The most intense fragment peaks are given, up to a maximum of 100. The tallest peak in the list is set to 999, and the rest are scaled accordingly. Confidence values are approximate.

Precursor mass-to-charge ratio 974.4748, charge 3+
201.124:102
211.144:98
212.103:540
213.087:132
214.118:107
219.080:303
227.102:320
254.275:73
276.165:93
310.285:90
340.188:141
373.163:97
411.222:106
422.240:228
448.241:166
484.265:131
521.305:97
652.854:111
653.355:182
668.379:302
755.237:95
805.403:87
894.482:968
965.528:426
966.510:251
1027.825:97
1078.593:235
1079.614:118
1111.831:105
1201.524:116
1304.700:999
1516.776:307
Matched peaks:
mz,ion
276.165,y2
484.265,y4
668.379,y6
894.482,y8
965.528,y9
1078.593,y10
1304.700,y12
652.854,y12++
1516.776,y14
211.144,PI internal
212.103,PN internal
213.087,PD internal
219.080,M(ox)A internal
227.102,PE internal
340.188,PEI internal
411.222,PEIA internal
422.240,PNPI internal
Suggested sequence: SM(ox)APNPIVFAC(cam)SNPDPEIAPELAHATR
Posterior probability: 0.85
Modifications: oxidation on M2 and carbamidomethylation on C11
Elemental formula: C126H197N35O41S2
Calculated mass: 2920.3848 Da

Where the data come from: Protein cleavage by trypsin. The instrument in this experiment was Q Exactive; ions were fragmented by HCD.